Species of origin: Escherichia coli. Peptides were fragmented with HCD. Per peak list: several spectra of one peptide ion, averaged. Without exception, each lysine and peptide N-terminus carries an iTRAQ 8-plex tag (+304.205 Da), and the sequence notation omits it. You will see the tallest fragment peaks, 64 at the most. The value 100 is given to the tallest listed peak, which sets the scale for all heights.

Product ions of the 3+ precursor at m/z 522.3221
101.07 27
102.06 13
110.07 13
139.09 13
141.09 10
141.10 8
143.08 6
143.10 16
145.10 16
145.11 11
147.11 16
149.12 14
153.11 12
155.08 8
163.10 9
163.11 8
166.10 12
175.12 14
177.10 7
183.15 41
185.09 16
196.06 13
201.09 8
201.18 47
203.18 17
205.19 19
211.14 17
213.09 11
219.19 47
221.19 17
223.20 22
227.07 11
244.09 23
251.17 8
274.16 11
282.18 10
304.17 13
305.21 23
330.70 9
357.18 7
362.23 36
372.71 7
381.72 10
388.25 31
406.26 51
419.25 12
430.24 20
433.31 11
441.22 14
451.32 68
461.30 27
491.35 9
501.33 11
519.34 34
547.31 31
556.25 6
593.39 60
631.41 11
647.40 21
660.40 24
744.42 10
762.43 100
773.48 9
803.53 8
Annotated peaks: imm Q = 101.07, int. PLA = 282.18, tag ion = 305.21, int. IQD = 357.18, b1 = 406.26, y1-18 = 433.31, y1 = 451.32, a2 = 491.35, b2-18 = 501.33, b2 = 519.34, y3 = 593.39, b3 = 647.40, b4-18 = 744.42, b4 = 762.43, y5 = 803.53
Proposed peptide: TIQDPLAAK
ID confidence: secure
Next best: -
Calculated mass: 1563.9446 Da
Intensity explained: 36%
Backbone bonds with an ion: 6 of 8
Source protein: tRNA threonylcarbamoyladenosine dehydratase (tcdA, Q46927)
Protein positions: 172-180
Order not fixed by the main ion series: P5-L6